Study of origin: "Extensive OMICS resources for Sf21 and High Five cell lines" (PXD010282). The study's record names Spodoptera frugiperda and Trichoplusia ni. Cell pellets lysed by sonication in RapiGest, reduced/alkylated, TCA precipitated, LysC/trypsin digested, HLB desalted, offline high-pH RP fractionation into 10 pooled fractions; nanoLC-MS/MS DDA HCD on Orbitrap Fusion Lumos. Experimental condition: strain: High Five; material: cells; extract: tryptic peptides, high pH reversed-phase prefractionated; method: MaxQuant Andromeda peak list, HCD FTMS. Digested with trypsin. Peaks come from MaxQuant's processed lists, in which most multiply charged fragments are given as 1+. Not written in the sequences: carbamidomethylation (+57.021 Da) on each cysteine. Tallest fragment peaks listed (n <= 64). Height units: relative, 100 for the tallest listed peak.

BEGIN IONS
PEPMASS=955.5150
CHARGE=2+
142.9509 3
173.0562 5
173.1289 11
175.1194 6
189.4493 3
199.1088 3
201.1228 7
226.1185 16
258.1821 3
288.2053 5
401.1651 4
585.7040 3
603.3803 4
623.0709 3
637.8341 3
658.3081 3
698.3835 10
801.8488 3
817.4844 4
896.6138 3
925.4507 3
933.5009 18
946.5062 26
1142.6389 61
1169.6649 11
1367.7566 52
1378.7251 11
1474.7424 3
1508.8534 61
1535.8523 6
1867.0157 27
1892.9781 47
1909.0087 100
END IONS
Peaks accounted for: 173.1289 a2+ | 175.1194 y1+ | 201.1228 b2+ | 288.2053 y2+ | 603.3803 y5+ | 817.4844 y7+ | 946.5062 prec-H2O++ | 1142.6389 y10+ | 1367.7566 y12+ | 1535.8523 y14+
Possible sequences: {"SISSPAPQPLDVDLTTLR": "90%"}
Modified residues: none; Formula: C83H140N22O29; Monoisotopic mass: 1909.0157 Da; Cleavages seen: 8 of 17; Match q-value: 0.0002; Observed mass: 1909.015 Da; Residues whose order the peaks leave open: S1-I2, P5-A6, P7-Q8, P9-D11, V12-D13, L14-T16